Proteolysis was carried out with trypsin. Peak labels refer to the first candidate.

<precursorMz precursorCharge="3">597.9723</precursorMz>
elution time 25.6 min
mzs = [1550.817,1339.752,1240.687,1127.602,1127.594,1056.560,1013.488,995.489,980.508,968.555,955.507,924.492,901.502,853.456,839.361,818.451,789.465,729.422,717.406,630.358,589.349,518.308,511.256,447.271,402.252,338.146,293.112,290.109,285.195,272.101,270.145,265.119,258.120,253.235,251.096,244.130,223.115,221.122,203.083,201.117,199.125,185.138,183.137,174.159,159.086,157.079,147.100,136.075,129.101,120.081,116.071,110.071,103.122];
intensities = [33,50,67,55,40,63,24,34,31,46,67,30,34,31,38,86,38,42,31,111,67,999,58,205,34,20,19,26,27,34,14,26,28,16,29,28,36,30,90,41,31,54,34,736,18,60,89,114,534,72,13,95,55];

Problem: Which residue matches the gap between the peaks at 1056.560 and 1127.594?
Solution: gap=71.034; residue=alanine (A); residue mass=71.037

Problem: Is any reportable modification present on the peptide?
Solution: The answer is no.

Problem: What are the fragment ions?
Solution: 589.349 y5; 717.406 y6; 818.451 y7; 955.507 y8; 1056.560 y9; 1127.594 y10; 1240.687 y11; 1339.752 y12; 110.071 H immonium; 120.081 F immonium; 136.075 Y immonium

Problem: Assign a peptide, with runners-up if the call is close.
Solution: SDSYVIATHTQPVFAR, confident

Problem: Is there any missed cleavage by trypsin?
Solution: None present.

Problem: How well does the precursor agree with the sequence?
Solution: That is an error of 0.0 ppm, since the calculated m/z is 597.9723.

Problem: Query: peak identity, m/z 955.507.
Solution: At m/z 955.507 the ion is y8, which denotes the last 8 residues (HTQPVFAR), charge 1+.